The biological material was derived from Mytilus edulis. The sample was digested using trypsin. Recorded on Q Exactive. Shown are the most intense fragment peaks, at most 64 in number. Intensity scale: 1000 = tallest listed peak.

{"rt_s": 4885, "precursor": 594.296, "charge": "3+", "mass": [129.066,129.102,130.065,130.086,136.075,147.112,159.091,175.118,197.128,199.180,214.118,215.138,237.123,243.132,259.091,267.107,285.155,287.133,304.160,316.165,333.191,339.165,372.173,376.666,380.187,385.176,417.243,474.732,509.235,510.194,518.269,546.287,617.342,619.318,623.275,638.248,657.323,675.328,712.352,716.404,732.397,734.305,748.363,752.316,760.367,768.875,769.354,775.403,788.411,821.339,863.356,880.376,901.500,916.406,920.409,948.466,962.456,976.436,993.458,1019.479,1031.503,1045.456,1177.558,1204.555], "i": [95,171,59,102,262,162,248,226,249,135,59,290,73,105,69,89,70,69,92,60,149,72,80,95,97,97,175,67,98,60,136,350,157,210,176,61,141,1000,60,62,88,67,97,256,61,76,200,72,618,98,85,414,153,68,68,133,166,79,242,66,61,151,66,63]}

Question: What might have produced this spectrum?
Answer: LEHENEQLIEEIER (0.99)

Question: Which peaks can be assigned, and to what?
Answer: 175.12 = y(1), 304.16 = y(2), 417.24 = y(3), 546.29 = y(4), 675.33 = y(5), 788.41 = y(6), 901.50 = y(7), 243.13 = b(2), 380.19 = b(3), 509.24 = b(4), 623.28 = b(5), 752.32 = b(6), 376.67 = b(6)++, 880.38 = b(7), 993.46 = b(8), 287.13 = y(2)-NH3, 657.32 = y(5)-H2O, 734.31 = b(6)-H2O, 863.36 = b(7)-NH3, 976.44 = b(8)-NH3, 215.14 = a(2), 259.09 = internal EE, 267.11 = internal EH, 372.17 = internal IEE, 510.19 = internal EHEN

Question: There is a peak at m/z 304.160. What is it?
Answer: m/z 304.160 is y(2): the last 2 residues (ER), charge 1+.

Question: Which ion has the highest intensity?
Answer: Ion y(5) is the peak at m/z 675.328: the last 5 residues (EEIER), charge 1+.